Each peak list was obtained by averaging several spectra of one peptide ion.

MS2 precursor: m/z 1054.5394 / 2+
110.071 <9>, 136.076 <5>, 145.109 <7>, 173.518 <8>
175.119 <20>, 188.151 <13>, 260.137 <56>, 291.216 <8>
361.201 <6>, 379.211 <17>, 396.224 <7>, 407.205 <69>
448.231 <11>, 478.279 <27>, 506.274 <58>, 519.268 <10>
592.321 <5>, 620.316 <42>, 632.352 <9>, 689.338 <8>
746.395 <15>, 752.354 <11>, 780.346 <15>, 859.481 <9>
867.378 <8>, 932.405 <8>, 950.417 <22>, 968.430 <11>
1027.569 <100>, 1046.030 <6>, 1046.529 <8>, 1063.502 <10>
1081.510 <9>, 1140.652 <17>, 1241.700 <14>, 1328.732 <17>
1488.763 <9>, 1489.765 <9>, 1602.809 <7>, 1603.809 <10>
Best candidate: (+144.10)-DFVNC(+57.02)STLPALNLASWR (prob. 0.99)
Calculated mass: 2107.0642 Da; Explained intensity: 92%; Stretches of unproven order: P9-A10
Peaks accounted for:
145.109 → tag ion
175.119 → y1
260.137 → b1
361.201 → y2
379.211 → a2
396.224 → int PALN
407.205 → b2
448.231 → y3
478.279 → a3
506.274 → b3
519.268 → y4
592.321 → a4
620.316 → b4
632.352 → y5
746.395 → y6
752.354 → a5
780.346 → b5
859.481 → y7
867.378 → b6
950.417 → b7-H2O
968.430 → b7
1027.569 → y9
1046.030 → precursor-NH3 2+
1046.529 → precursor-NH3 2+ isotope
1063.502 → b8-H2O
1081.510 → b8
1140.652 → y10
1241.700 → y11
1328.732 → y12
1488.763 → y13
1489.765 → y13 isotope
1602.809 → y14
1603.809 → y14 isotope

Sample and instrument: Biological source: Plasmodium falciparum. Peptides were fragmented with HCD.